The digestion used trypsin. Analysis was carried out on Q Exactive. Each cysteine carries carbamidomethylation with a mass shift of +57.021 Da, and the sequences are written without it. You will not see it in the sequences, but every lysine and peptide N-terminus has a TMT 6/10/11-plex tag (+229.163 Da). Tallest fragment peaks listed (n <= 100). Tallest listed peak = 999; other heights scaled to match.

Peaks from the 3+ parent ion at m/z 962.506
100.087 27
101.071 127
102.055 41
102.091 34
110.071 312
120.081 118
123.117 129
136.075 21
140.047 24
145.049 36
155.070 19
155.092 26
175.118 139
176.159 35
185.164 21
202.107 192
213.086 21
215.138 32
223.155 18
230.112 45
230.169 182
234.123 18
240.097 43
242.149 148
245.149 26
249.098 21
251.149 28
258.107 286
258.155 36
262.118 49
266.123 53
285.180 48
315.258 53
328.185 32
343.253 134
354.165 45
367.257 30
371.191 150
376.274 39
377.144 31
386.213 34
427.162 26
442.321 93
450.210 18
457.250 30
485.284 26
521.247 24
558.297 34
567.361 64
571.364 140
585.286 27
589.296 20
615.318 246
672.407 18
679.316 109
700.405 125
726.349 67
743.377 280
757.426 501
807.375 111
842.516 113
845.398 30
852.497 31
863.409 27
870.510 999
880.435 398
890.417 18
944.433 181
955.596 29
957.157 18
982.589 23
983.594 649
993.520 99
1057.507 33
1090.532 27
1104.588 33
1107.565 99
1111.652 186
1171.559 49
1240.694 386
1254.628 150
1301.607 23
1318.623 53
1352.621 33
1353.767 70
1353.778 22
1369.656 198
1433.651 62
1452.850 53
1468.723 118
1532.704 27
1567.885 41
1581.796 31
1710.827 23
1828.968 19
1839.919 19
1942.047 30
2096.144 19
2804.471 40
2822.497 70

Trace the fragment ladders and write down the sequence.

The precursor ion at m/z 962.506 carries charge 3+, so its neutral mass is 2884.496 Da.

y series, C-terminal end first, starting from the mass of water plus a proton (19.018):
y1 175.118: +156.100 = R
y3 450.210: +275.092 = a gap that could be M(+15.99) + Q
y4 521.247: +71.037 = A
y6 679.316: +158.069 = a gap that could be A + S, or G + T
y7 807.375: +128.059 = Q
y8 944.433: +137.058 = H
y9 1057.507: +113.074 = L/I
y10 1171.559: +114.052 = N
y11 1318.623: +147.064 = F
y12 1433.651: +115.028 = D
Spacing between the final y ion and MH+: 1451.85 = a gap that this step does not resolve

b ions in order from the N-terminus, measured from a proton (1.007):
b1 343.253: +342.246 = L/I with the terminal +229.16
b2 442.321: +99.068 = V
b3 571.364: +129.043 = E
b4 700.405: +129.041 = E
b5 757.426: +57.021 = G
b6 870.510: +113.084 = L/I
b7 983.594: +113.084 = L/I
b8 1111.652: +128.058 = Q
b9 1240.694: +129.042 = E
b10 1353.778: +113.084 = L/I
b11 1452.850: +99.072 = V
b12 1567.885: +115.035 = D

Sequence with mass gaps: LVEEGLLQELVDFNLHQ[158.069]A[275.092]R. Mass does not tell L from I, so L stands for either.

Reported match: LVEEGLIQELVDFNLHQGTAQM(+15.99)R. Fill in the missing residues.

Gap 158.069 -> GT (158.069)
Gap 275.092 -> QM(+15.99) (275.094)
The whole peptide comes to 2884.496 Da, against 2884.496 measured.

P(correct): 0.99
Fragment assignments: 175.118: y1 | 450.210: y3 | 521.247: y4 | 679.316: y6 | 807.375: y7 | 944.433: y8 | 1057.507: y9 | 1171.559: y10 | 1318.623: y11 | 1433.651: y12 | 343.253: b1 | 442.321: b2 | 571.364: b3 | 700.405: b4 | 757.426: b5 | 870.510: b6 | 983.594: b7 | 1111.652: b8 | 1240.694: b9 | 1353.778: b10 | 1452.850: b11 | 1567.885: b12 | 1828.968: b14 | 258.155: y2-CH4SO | 386.213: y3-CH4SO | 457.250: y4-CH4SO | 558.297: y5-CH4SO | 615.318: y6-CH4SO | 743.377: y7-CH4SO | 880.435: y8-CH4SO | 993.520: y9-CH4SO | 1107.565: y10-CH4SO | 1254.628: y11-CH4SO | 1301.607: y11-NH3 | 1369.656: y12-CH4SO | 1468.723: y13-CH4SO | 852.497: b6-H2O | 315.258: a1 | 672.407: a4 | 842.516: a6 | 955.596: a7 | 223.155: LH-CO internal | 230.112: GTA internal | 234.123: FN-CO internal | 240.097: QE-H2O internal | 242.149: IQ internal | 251.149: LH internal | 258.107: QE internal | 262.118: FN internal | 266.123: HQ internal | 328.185: LVD internal | 371.191: IQE internal | 377.144: DFN internal | 101.071: imm(Q) | 102.055: imm(E) | 110.071: imm(H) | 120.081: imm(F) | 230.169: tag ion